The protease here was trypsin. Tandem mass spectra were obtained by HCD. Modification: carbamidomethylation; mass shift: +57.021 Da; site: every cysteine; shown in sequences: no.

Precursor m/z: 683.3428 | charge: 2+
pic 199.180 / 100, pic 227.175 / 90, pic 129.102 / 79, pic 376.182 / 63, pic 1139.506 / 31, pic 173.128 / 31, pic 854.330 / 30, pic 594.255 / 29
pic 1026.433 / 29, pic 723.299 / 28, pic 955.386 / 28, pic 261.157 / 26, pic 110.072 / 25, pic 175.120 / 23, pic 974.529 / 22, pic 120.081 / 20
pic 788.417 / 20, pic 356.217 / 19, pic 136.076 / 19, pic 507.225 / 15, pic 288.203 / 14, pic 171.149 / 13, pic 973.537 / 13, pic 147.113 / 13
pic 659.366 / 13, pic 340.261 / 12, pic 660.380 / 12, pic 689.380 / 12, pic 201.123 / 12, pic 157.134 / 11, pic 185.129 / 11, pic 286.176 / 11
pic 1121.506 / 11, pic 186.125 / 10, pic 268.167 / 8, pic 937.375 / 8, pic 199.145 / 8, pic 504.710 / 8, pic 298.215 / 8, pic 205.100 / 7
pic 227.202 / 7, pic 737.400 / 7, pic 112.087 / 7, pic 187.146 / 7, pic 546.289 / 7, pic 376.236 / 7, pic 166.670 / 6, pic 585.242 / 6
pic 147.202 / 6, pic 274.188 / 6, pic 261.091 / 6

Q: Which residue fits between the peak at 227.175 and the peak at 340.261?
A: The two peaks differ by 113.086; this matches leucine or isoleucine (L/I), residue mass 113.084.

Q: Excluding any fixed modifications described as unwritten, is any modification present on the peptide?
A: Yes, specifically deamidation on N10.

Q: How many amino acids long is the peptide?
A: It contains 13 residues.

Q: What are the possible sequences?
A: LLLATMESMN(deam)GGK (prob. 99%)

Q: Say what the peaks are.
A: [(147.113, "y1"), (261.157, "y3"), (376.182, "y4"), (507.225, "y5"), (594.255, "y6"), (723.299, "y7"), (854.330, "y8"), (955.386, "y9"), (1026.433, "y10"), (1139.506, "y11"), (227.175, "b2"), (340.261, "b3"), (129.102, "y1-H2O"), (186.125, "y2-H2O"), (937.375, "y9-H2O"), (504.710, "y10-H2O++"), (1121.506, "y11-H2O"), (199.180, "a2"), (157.134, "internal-LA-CO"), (185.129, "internal-LA"), (261.091, "internal-ME"), (268.167, "internal-LAT-H2O"), (286.176, "internal-LAT"), (298.215, "internal-LLA")]

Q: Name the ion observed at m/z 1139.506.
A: The peak at m/z 1139.506 is y11: the last 11 residues (LATMESMNGGK), charge 1+.

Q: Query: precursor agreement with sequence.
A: theoretical_mz=683.3413; error=+2.2 ppm.